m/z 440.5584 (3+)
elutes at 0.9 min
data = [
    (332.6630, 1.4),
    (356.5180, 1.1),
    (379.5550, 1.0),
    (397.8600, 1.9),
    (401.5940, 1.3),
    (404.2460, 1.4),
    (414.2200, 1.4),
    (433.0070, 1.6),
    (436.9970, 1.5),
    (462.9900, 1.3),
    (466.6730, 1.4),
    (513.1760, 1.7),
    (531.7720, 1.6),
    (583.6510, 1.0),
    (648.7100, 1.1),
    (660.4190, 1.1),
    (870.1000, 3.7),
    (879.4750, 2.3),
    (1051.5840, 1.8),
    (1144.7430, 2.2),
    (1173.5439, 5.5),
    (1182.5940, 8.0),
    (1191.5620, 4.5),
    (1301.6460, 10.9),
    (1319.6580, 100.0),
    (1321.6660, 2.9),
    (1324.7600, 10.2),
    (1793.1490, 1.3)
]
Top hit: HMDEFKRTQK (prob. 0.90)
Chemical formula: C56H90N18O17S
Calculated monoisotopic mass: 1318.6452 Da
Error: +6.2 ppm
Explained intensity: 67%
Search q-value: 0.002
Source protein: Laminin subunit gamma-2 (LAMC2, Q13753)
Position in protein: 888-897
Residues the ladder does not order: M2-E4, K6-Q9
Fragment matches: 404.2460 y6++ | 513.1760 b4 | 660.4190 y5 | 1173.5439 b9 | 1182.5940 y9 | 1319.6580 prec

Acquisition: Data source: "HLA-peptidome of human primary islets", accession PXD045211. The specimen is from Homo sapiens. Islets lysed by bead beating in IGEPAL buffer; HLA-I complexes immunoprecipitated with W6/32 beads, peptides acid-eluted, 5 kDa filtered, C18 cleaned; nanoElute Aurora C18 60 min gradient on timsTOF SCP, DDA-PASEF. Sample details: material: pancreatic islets; clinical group: non-diabetic donor; treatment: none (untreated); extract: HLA class I-bound peptides (W6/32 immunoprecipitation). Protease: none. For these measurements the instrument was timsTOF SCP.